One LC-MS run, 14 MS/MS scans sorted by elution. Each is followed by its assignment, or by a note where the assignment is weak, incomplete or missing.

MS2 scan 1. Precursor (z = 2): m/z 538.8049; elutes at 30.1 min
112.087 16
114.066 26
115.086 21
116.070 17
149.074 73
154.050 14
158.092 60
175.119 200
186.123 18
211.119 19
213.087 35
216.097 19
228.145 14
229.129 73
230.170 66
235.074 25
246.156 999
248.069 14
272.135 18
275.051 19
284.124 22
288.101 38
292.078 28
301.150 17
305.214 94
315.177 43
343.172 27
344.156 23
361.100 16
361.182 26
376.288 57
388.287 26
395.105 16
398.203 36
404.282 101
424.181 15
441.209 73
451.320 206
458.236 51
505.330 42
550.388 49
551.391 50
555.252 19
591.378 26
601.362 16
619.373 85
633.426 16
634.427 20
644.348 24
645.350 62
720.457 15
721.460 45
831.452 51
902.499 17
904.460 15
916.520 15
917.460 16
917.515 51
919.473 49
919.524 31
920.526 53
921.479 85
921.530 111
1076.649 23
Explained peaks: 246.16: y2 | 175.12: y1 | 404.28: b1 | 305.21: whole tag | 619.37: b3 | 229.13: y2-NH3 | 441.21: y4-NH3 | 158.09: y1-NH3 | 376.29: a1 | 458.24: y4 | 831.45: b5 | 505.33: b2 | 213.09: internal PN(+0.98) | 343.17: y3-H2O | 591.38: a3 | 361.18: y3 | 344.16: y3-NH3 | 284.12: internal PN(+0.98)A | 216.10: internal TN | 555.25: y5-NH3 | 112.09: immonium R-NH3 | 601.36: b3-H2O | 228.15: y2-H2O
Suggested sequence: (+304.21)-VTNPN(+0.98)AR, probability 99%
Modified residues: a TMTpro tag on the N-terminus and deamidation on N5; Chemical formula: C39[13C]7H78N12[15N]2O15; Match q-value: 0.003; From protein: Large ribosomal subunit protein eL32 (Rpl32, P62911)

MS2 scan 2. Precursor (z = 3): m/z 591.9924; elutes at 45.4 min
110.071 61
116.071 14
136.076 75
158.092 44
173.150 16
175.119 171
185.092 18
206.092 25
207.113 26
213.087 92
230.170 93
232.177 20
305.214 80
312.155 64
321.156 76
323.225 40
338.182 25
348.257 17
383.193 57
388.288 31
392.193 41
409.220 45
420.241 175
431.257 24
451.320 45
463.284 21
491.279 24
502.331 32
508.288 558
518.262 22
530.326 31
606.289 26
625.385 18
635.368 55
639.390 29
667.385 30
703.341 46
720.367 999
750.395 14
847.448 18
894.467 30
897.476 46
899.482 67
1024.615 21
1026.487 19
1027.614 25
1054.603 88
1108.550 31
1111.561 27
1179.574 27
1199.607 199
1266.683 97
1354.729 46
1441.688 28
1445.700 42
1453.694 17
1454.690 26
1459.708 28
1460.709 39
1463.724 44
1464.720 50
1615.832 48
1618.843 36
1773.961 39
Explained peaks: 720.37: y6 | 508.29: y4 | 420.24: b1 | 175.12: y1 | 1266.68: b6 | 213.09: internal DP | 1054.60: b4 | 305.21: whole tag | 321.16: y2-NH3 | 136.08: immonium Y | 312.16: internal PDV | 383.19: internal PDVA | 635.37: internal SK(+304.21)D | 703.34: y6-NH3 | 1354.73: y9 | 409.22: y3 | 158.09: y1-NH3 | 392.19: y3-NH3 | 1773.96: precursor | 606.29: y5-NH3 | 338.18: y2 | 185.09: internal DP-CO
Suggested sequence: (+304.21)-N(+0.98)SK(+304.21)DPDVAYR, probability 99%
Modified residues: a TMTpro tag on the N-terminus, deamidation on N1 and a TMTpro tag on K3; Chemical formula: C65[13C]14H126N16[15N]4O25; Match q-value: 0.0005; From protein: Collagen alpha-1(XI) chain (Col11a1, Q61245)

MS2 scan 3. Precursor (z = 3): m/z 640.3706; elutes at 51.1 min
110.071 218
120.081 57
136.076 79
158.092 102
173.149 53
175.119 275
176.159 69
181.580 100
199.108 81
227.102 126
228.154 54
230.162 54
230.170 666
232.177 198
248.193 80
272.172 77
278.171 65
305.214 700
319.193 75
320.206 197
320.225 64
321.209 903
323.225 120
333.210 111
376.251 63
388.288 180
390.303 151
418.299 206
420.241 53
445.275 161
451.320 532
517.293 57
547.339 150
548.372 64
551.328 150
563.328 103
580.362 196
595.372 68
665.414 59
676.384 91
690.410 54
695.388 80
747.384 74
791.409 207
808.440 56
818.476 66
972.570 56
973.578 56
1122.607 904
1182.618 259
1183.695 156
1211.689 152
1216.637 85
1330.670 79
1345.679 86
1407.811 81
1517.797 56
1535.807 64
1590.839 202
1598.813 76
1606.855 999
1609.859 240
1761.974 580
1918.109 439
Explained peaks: 305.21: whole tag | 451.32: y1 | 791.41: b4 | 418.30: b1 | 580.36: y2 | 390.30: a1 | 547.34: b2 | 676.38: b3 | 695.39: y3
Suggested sequence: (+304.21)-LEEDK(+304.21)DEK(+304.21) with an M+1 precursor, probability 90%
Modified residues: a TMTpro tag on the N-terminus, a TMTpro tag on K5 and a TMTpro tag on K8; Chemical formula: C65[13C]21H143N13[15N]6O28; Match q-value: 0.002; From protein: Ankycorbin (Rai14, Q9EP71)

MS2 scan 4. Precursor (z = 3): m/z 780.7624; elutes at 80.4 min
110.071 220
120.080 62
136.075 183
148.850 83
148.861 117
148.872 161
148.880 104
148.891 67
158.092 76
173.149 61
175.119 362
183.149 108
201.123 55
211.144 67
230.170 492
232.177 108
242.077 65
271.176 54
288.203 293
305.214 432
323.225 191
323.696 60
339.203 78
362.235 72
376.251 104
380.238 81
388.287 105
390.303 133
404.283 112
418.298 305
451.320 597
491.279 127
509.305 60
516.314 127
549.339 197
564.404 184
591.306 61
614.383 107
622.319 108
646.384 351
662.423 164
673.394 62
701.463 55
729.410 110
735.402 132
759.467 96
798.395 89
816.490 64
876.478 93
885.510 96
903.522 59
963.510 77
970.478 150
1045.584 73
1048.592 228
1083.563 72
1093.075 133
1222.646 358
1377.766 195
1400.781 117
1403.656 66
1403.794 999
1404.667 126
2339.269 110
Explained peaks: 305.21: whole tag | 175.12: y1 | 288.20: y2 | 1377.77: y9 | 735.40: b4 | 516.31: y4 | 491.28: b2 | 622.32: b3 | 963.51: b6 | 158.09: y1-NH3 | 362.24: b1 | 271.18: y2-NH3
Suggested sequence: (+304.21)-GEMLLN(+0.98)GDK(+304.21)QEVEIR, probability 98%
Modified residues: a TMTpro tag on the N-terminus, deamidation on N6 and a TMTpro tag on K9; Chemical formula: C88[13C]14H172N22[15N]4O33S; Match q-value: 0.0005; From protein: Queuosine 5'-phosphate N-glycosylase/hydrolase (QNG1, G3X8U3)

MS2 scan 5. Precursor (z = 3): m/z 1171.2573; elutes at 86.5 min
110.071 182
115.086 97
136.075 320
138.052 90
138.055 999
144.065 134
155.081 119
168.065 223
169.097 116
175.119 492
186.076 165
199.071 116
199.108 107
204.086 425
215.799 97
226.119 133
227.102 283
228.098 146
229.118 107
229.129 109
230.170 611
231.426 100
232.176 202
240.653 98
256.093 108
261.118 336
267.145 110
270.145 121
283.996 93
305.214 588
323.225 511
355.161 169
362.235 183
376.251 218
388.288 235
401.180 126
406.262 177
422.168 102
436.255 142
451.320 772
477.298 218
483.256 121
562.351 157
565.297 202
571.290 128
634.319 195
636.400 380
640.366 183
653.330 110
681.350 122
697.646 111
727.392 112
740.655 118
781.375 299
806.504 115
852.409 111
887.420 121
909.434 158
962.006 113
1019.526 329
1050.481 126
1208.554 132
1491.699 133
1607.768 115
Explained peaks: 451.32: y1 | 305.21: whole tag | 636.40: y3 | 136.08: immonium Y | 477.30: b2 | 640.37: b3 | 406.26: b1 | 355.16: internal PEQ | 562.35: y2-NH3 | 1208.55: b8 | 1050.48: b6 | 887.42: b5 | 806.50: y5 | 727.39: b4
Suggested sequence: (+304.21)-TAYSC(+57.02)YGTVSSLN(+0.98)GEPEQGVAVEAVGQK(+304.21) with an M+1 precursor, probability 85%
Modified residues: a TMTpro tag on the N-terminus, carbamidomethylation on C5, deamidation on N13 and a TMTpro tag on K28; Chemical formula: C139[13C]14H242N34[15N]4O53S; From protein: BOS complex subunit NOMO1 (Nomo1, Q6GQT9)

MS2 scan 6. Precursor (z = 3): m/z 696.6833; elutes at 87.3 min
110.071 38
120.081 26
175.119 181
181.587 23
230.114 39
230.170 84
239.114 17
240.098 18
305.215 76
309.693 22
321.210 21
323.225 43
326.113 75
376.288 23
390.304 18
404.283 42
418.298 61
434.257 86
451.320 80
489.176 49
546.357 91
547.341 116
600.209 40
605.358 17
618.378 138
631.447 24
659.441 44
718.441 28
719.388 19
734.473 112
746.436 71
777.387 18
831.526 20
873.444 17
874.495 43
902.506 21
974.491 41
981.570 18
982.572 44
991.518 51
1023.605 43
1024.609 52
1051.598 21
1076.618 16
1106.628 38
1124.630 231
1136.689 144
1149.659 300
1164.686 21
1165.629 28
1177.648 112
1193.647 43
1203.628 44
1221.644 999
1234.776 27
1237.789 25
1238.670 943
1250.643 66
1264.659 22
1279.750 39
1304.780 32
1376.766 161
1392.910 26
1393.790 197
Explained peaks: 175.12: y1 | 618.38: b3 | 547.34: b2 | 434.26: b1 | 305.22: whole tag | 326.11: y2 | 746.44: b4 | 489.18: y3 | 874.50: b5 | 600.21: y4-H2O | 718.44: a4
Suggested sequence: (+304.21)-ELAQQVQQVAAEYC(+47.98)R, probability 40%

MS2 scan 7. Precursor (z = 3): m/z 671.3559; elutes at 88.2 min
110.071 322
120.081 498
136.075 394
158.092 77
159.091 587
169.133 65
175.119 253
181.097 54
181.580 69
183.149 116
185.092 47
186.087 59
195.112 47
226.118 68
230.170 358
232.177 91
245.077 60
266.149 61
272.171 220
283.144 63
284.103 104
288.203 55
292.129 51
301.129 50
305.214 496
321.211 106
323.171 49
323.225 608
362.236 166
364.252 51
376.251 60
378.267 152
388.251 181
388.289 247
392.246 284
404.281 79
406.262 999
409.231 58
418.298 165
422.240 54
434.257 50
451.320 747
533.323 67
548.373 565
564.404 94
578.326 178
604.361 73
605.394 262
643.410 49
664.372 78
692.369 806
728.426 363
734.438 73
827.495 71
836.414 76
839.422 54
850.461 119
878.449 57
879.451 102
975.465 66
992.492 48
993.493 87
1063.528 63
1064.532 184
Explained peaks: 692.37: b3 | 451.32: y1 | 159.09: immonium W | 548.37: y2 | 305.21: whole tag | 392.25: b1 | 605.39: y3 | 1064.53: b6 13C | 578.33: b2 | 879.45: b4 13C | 993.49: b5 13C | 664.37: a3 | 734.44: y4 | 975.47: b5-NH3 | 1063.53: b6 | 878.45: b4 | 364.25: a1 | 992.49: b5
Suggested sequence: (+304.21)-SWNWNAVDEGPK(+304.21) with an M+1 precursor, probability 99%
Modified residues: a TMTpro tag on the N-terminus and a TMTpro tag on K12; Chemical formula: C79[13C]14H137N19[15N]4O26; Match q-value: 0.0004; From protein: Plasma alpha-L-fucosidase (Fuca2, Q99KR8)

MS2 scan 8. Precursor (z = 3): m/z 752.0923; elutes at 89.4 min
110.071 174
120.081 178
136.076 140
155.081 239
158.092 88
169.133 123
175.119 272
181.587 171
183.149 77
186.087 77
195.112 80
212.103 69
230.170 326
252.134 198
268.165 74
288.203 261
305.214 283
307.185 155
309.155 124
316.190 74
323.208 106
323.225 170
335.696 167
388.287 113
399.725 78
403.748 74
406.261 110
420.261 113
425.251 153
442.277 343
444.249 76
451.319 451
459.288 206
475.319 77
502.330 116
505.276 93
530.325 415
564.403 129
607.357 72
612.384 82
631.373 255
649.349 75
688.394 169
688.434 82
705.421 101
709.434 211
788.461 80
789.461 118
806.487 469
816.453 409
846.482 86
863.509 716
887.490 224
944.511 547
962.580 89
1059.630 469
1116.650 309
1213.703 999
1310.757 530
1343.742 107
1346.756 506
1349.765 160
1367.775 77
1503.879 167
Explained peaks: 1213.70: y13 | 863.51: y9 | 944.51: b8 | 1310.76: y14 | 806.49: y8 | 1059.63: y11 | 530.33: b3 | 816.45: b6 | 442.28: y4 | 1116.65: y12 | 305.21: whole tag | 175.12: y1 | 288.20: y2 | 631.37: b4 | 155.08: internal GP | 887.49: b7 | 709.43: y7 | 459.29: b2 | 252.13: internal GPP | 688.39: b5 | 425.25: y4-NH3 | 309.16: internal GPPG | 789.46: y8-NH3 | 502.33: a3 | 505.28: internal PPGPVG | 962.58: y10 | 158.09: y1-NH3 | 846.48: y9-NH3 | 612.38: y6 | 195.11: internal PP | 788.46: a6 | 1367.78: y15 | 186.09: internal GQ | 268.17: internal PGL | 403.75: y8²⁺ | 607.36: y13²⁺
Suggested sequence: (+304.21)-PGATGQAGPPGPVGPPGLPGLR, probability 99%
Modified residues: a TMTpro tag on the N-terminus; Chemical formula: C95[13C]7H165N27[15N]2O28; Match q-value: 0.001; From protein: Collagen alpha-2(XI) chain (Col11a2, Q64739)

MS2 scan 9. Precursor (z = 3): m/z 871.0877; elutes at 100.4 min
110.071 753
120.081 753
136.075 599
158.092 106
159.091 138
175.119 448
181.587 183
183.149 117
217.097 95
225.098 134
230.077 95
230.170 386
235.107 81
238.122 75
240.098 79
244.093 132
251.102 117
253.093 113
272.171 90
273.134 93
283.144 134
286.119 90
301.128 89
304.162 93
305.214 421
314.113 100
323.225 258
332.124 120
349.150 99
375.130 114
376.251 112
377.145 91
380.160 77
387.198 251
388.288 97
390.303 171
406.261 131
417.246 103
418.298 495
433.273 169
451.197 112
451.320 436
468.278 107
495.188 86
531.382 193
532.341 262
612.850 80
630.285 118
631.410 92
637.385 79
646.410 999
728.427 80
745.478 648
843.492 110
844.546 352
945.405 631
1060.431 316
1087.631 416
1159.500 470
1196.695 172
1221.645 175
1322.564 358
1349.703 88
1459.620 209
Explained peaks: 646.41: b3 | 110.07: immonium H | 745.48: b4 | 945.41: y7-CH4SO | 136.08: immonium Y | 418.30: b1 | 1159.50: y9-CH4SO | 175.12: y1 | 305.21: whole tag | 1087.63: b7 | 1322.56: y10-CH4SO | 844.55: b5 | 1060.43: y8-CH4SO | 387.20: y3-CH4SO | 1459.62: y11-CH4SO | 531.38: b2 | 390.30: a1 | 159.09: immonium W | 630.29: y5-CH4SO | 451.20: y3 | 158.09: y1-NH3 | 217.10: y3-H2O²⁺ | 304.16: y2 | 612.85: b8²⁺
Suggested sequence: (+304.21)-IIDVVQDHYVDWEQDM(+15.99)ER with an M+1 precursor, probability 95%
Modified residues: a TMTpro tag on the N-terminus and oxidation on M16; Chemical formula: C108[13C]7H173N27[15N]2O38S; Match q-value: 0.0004; From protein: LEM domain-containing protein 2 (Lemd2, Q6DVA0)

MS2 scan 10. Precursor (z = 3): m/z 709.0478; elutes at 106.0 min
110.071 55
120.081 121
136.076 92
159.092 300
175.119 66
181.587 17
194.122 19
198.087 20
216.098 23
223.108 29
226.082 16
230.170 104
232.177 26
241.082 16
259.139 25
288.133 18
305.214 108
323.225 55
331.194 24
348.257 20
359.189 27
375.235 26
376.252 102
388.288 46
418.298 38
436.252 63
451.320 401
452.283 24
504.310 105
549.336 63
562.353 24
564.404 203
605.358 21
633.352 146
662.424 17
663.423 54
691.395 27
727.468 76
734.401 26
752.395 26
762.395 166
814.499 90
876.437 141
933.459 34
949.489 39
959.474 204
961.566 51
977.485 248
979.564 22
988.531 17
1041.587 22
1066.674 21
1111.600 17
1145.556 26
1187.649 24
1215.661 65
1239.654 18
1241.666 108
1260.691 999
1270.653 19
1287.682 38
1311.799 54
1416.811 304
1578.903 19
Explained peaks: 451.32: y1 | 159.09: immonium W | 977.49: b6 | 959.47: b6-H2O | 564.40: y2 | 762.40: b4 | 633.35: b3 | 876.44: b5 | 120.08: immonium F | 305.21: whole tag | 504.31: b2 | 376.25: b1 | 136.08: immonium Y | 814.50: y4 | 727.47: y3 | 961.57: y5 | 949.49: a6 | 734.40: a4 | 1145.56: b7-H2O | 216.10: internal NT | 605.36: a3 | 348.26: a1 | 198.09: internal NT-H2O | 288.13: internal TW
Suggested sequence: (+304.21)-AQEENTWFSYLK(+304.21) with an M+1 precursor, probability 99%
Modified residues: a TMTpro tag on the N-terminus and a TMTpro tag on K12; Chemical formula: C86[13C]14H148N18[15N]4O28; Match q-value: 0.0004; From protein: Soluble calcium-activated nucleotidase 1 (Cant1, Q8VCF1)

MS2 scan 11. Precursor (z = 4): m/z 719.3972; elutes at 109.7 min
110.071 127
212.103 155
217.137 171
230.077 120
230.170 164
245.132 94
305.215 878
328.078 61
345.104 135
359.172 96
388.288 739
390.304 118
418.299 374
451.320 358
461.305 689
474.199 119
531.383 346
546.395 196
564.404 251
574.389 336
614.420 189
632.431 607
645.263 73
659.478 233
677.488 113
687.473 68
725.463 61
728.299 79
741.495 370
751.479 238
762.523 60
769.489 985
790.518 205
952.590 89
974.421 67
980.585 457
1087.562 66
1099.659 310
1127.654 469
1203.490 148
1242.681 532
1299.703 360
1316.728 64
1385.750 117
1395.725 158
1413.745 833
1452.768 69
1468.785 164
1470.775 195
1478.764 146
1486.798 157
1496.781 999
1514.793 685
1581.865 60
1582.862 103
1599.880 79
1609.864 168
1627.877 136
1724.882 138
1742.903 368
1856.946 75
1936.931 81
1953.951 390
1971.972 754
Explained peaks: 1496.78: b11 | 769.49: b4 | 305.22: whole tag | 632.43: b3 | 1127.65: b7 | 980.59: b6 | 1953.95: b15 | 418.30: b1 | 741.50: a4 | 451.32: y1 | 531.38: b2 | 1099.66: a7 | 564.40: y2 | 751.48: b4-H2O | 659.48: y3-H2O | 790.52: y4-H2O | 546.40: y2-H2O | 614.42: b3-H2O | 217.14: internal IM-CO | 1609.86: b12 | 1468.79: a11 | 1395.73: b10 | 212.10: internal PN | 1478.76: b11-H2O | 1724.88: b13 | 345.10: internal DND | 110.07: immonium H | 230.08: internal DN | 474.20: internal NDIM | 390.30: a1 | 677.49: y3 | 1582.86: a12 13C | 359.17: internal PNF | 245.13: internal IM | 952.59: a6 | 1936.93: b15-NH3 | 1581.87: a12
Suggested sequence: (+304.21)-IITHPNFN(-17.03)GNTLDNDIMLIK(+304.21), probability 35%; alternatively (+304.21)-IITHPNFNGN(-17.03)TLDNDIMLIK(+304.21), probability 35%

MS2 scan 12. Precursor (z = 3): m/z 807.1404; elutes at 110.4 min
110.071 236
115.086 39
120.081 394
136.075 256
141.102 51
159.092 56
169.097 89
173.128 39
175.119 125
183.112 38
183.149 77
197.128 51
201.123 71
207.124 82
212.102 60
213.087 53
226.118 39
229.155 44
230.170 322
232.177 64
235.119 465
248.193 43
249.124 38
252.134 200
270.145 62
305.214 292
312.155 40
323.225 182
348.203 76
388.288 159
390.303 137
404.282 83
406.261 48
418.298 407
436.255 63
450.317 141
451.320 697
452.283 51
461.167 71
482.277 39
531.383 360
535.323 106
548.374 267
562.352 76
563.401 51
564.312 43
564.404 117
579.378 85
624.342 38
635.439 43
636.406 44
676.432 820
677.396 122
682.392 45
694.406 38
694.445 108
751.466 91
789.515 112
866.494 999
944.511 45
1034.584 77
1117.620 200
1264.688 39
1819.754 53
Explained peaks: 866.49: b5 | 676.43: y3 | 451.32: y1 | 235.12: internal PH | 418.30: b1 | 120.08: immonium F | 531.38: b2 | 305.21: whole tag | 136.08: immonium Y | 110.07: immonium H | 252.13: internal PAT-H2O | 1117.62: b8-H2O | 390.30: a1 | 789.52: y4 | 694.45: b3 | 751.47: b4 | 169.10: internal PA | 579.38: y2 | 207.12: internal PH-CO | 1034.58: b7 | 348.20: internal LPH | 562.35: y2-NH3 | 270.15: internal PAT | 213.09: internal DP | 141.10: internal PA-CO | 944.51: y14²⁺ | 226.12: internal PQ | 1264.69: b9-H2O | 249.12: internal TF
Suggested sequence: (+304.21)-IIYGDPATFLPHLPQK(+304.21) with an M+1 precursor, probability 99%
Modified residues: a TMTpro tag on the N-terminus and a TMTpro tag on K16; Chemical formula: C103[13C]14H182N22[15N]4O28; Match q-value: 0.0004

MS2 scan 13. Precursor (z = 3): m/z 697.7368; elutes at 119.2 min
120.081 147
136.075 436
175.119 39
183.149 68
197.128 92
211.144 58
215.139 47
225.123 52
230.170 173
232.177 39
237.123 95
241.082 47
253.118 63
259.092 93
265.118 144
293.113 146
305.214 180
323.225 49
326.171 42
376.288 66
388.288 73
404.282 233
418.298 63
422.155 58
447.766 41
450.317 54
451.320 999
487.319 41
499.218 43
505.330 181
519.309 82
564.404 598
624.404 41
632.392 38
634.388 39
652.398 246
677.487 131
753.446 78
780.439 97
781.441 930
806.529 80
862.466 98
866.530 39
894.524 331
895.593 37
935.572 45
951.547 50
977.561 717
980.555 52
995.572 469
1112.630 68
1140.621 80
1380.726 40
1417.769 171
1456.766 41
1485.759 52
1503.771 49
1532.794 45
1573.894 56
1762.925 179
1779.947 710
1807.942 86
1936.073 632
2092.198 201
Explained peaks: 451.32: y1 | 564.40: y2 | 404.28: b1 | 305.21: whole tag | 120.08: immonium F | 519.31: b2 | 376.29: a1 | 1380.73: b9 | 632.39: b3
Suggested sequence: (+304.21)-VDLLNQEIEFLK(+304.21), carrying a sodium ion in place of a proton (+21.982 Da) at an undetermined site, probability 90%
From protein: Keratin, type II cytoskeletal 2 epidermal (KRT2, P35908)

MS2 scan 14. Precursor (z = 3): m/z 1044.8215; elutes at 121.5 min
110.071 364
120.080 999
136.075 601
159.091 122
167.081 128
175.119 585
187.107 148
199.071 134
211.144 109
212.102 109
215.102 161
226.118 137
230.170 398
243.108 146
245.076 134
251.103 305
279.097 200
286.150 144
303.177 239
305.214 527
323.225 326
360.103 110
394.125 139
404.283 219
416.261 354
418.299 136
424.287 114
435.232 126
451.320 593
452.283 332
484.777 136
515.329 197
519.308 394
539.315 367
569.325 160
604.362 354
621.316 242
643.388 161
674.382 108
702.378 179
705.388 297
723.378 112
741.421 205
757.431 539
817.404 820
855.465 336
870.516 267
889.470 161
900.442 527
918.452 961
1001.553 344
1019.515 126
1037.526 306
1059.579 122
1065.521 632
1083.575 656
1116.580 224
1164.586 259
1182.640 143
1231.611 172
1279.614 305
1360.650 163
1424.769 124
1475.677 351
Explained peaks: 120.08: immonium F | 918.45: b5 | 817.40: b4 | 1065.52: b6 | 136.08: immonium Y | 175.12: y1 | 757.43: y6 | 305.21: whole tag | 900.44: b5-H2O | 539.32: b2 | 416.26: y3 | 1475.68: y12 | 1001.55: y8 | 452.28: b1 | 1037.53: a6 | 251.10: internal SY | 1279.61: b8 | 870.52: y7 | 1164.59: b7 | 303.18: y2 | 1116.58: y9 | 279.10: internal YD | 515.33: y4 | 702.38: b3 | 1231.61: y10 | 1360.65: y11 | 643.39: y5 | 215.10: internal VD | 187.11: internal VD-CO | 243.11: internal NQ | 286.15: y2-NH3 | 394.13: internal DYD | 245.08: internal DE | 424.29: a1 | 360.10: internal DED | 674.38: a3
Suggested sequence: (+304.21)-FSYDTFVDYDVDEDDMINQVLQR with an M+1 precursor, probability 99%
Modified residues: a TMTpro tag on the N-terminus; Chemical formula: C132[13C]7H204N30[15N]2O48S; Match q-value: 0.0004; From protein: E3 ubiquitin-protein ligase RNF114 (Rnf114, Q9ET26)

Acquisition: This one is from Mus musculus. Experimental condition: material: chondrocytes; extract: total protein (unenriched); fraction: 08. Proteins were proteolysed with trypsin. Acquisition instrument: Orbitrap Fusion Lumos.